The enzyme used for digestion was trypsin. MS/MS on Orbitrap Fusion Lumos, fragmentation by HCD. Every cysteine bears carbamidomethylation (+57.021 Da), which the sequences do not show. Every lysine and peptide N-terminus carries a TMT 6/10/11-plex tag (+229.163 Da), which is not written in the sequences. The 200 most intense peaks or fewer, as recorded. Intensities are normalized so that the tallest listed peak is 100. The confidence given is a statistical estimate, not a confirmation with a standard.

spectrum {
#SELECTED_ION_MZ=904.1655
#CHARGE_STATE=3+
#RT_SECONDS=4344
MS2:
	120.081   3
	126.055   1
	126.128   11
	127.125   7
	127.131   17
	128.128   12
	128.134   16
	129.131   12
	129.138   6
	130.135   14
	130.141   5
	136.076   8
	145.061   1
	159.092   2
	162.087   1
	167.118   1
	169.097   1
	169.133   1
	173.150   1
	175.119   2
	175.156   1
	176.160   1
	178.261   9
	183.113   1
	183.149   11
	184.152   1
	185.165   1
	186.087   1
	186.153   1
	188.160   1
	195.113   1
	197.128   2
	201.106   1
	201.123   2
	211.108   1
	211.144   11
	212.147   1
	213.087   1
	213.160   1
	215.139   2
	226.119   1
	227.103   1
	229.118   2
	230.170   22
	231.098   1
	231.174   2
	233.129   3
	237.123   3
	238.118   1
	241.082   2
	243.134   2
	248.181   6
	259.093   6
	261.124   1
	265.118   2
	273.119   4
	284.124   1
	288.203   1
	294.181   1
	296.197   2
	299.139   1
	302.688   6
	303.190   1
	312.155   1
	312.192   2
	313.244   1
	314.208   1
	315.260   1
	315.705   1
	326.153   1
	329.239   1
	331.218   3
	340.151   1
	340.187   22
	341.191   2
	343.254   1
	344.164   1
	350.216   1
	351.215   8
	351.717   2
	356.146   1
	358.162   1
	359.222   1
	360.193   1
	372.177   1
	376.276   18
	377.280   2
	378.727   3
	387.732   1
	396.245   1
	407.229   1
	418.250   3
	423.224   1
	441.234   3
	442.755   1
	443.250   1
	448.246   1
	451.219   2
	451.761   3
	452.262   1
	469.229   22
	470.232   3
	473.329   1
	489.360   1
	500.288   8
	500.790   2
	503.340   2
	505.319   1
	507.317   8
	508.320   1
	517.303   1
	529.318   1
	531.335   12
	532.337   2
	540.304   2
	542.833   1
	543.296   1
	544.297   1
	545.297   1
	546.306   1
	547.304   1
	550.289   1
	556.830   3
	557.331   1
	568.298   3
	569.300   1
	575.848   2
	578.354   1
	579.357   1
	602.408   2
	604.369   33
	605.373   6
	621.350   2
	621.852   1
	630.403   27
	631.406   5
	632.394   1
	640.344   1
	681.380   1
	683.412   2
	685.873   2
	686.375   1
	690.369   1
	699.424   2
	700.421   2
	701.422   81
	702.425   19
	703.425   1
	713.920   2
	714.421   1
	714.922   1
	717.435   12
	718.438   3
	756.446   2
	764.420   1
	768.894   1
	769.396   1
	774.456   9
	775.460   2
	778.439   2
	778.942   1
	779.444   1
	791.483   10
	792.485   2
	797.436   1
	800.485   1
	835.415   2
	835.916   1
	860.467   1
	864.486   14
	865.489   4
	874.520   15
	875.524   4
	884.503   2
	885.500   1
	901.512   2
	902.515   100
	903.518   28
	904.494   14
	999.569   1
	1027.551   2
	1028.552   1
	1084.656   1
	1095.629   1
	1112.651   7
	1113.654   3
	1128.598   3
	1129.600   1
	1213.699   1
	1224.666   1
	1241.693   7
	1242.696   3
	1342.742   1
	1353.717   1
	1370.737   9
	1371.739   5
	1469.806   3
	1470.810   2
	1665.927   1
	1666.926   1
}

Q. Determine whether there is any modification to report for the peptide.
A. No.

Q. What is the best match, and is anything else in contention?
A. TSLVSGQPLEEVITYYPPMK
Confidence: 99%

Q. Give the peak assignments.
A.
- y1, 376.276
- y2, 507.317
- y3, 604.369
- y3^2, 302.688
- y4, 701.422
- y4^2, 351.215
- y5, 864.486
- y6, 1027.551
- y7, 1128.598
- y8^2, 621.350
- b1, 331.218
- b2, 418.250
- b3, 531.335
- b4, 630.403
- b5, 717.435
- b6, 774.456
- b7, 902.515
- b8, 999.569
- b9, 1112.651
- b10, 1241.693
- b11, 1370.737
- b12, 1469.806
- y4-H2O, 683.412
- b5-H2O, 699.424
- b6-H2O, 756.446
- b7-H2O, 884.503
- b9-NH3, 1095.629
- b10-NH3, 1224.666
- b11-NH3, 1353.717
- b14-H2O, 1665.927
- a3, 503.340
- a4, 602.408
- a7, 874.520
- a9, 1084.656
- a10, 1213.699
- a11, 1342.742
- int(SG), 145.061
- int(PP-CO), 167.118
- int(SL-H2O), 183.113
- int(PL-CO), 183.149
- int(LV-CO), 185.165
- int(GQ), 186.087
- int(PP), 195.113
- int(IT-H2O), 197.128
- int(SL), 201.123
- int(EV-H2O), 211.108
- int(PL), 211.144
- int(LV), 213.160
- int(IT), 215.139
- int(QP), 226.119
- int(EV), 229.118
- int(EE-CO), 231.098
- int(YP-CO), 233.129
- int(TY-CO), 237.123
- int(EE-H2O), 241.082
- int(LE), 243.134
- int(EE), 259.093
- int(YP), 261.124
- int(TY), 265.118
- int(SGQ), 273.119
- int(VIT-H2O), 296.197
- int(VIT), 314.208
- int(PPM), 326.153
- int(EEV-H2O), 340.151
- int(PLE), 340.187
- int(EEV), 358.162
- int(LEE), 372.177
- int(EVIT), 443.250
- int(PLEE), 469.229
- int(PLEEV), 568.298
- int(PLEEVI), 681.380
- immonium Y, 136.076
- intact tag, 230.170
- reporter ion, 126.128
- reporter ion, 127.125
- reporter ion, 127.131
- reporter ion, 128.128
- reporter ion, 128.134
- reporter ion, 129.131
- reporter ion, 129.138
- reporter ion, 130.135
- reporter ion, 130.141
- int(PL-CO) M+1, 184.152
- int(PL) M+1, 212.147
- intact tag M+1, 231.174
- y3^2 M+1, 303.190
- int(PLE) M+1, 341.191
- y4^2 M+1, 351.717
- y1 M+1, 377.280
- int(PLEE) M+1, 470.232
- y2 M+1, 508.320
- b3 M+1, 532.337
- int(PLEEV) M+1, 569.300
- y3 M+1, 605.373
- y8^2 M+1, 621.852
- b4 M+1, 631.406
- y4 M+1, 702.425
- y4 M+2, 703.425
- b5 M+1, 718.438
- b6 M+1, 775.460
- y5 M+1, 865.489
- a7 M+1, 875.524
- b7-H2O M+1, 885.500
- b7 M+1, 903.518
- y6 M+1, 1028.552
- b9 M+1, 1113.654
- y7 M+1, 1129.600
- b10 M+1, 1242.696
- b11 M+1, 1371.739
- b12 M+1, 1470.810
- b14-H2O M+1, 1666.926

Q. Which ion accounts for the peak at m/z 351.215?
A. The peak at m/z 351.215 is y4^2: the last 4 residues (PPMK), charge 2+.